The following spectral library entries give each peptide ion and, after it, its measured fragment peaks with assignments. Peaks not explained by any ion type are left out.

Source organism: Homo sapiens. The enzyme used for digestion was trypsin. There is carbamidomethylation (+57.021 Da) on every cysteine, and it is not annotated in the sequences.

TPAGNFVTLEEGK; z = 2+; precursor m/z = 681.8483
147.113   54 "y1"
171.113   84 "a2"
199.108   58 "b2"
204.134   44 "y2"
226.120   20 "internal-PAG"
270.146   25 "b3"
315.169   16 "y3-18"
333.178   26 "y3"
444.215   19 "y4-18"
462.227   22 "y4"
575.308   25 "y5"
672.852   27 "parent-18^2+"
676.354   89 "y6"
775.421   66 "y7"
922.492   55 "y8"
1036.545   40 "y9"
1093.561   100 "y10"
1164.591   74 "y11"
1261.652   89 "y12"
Conf.: secure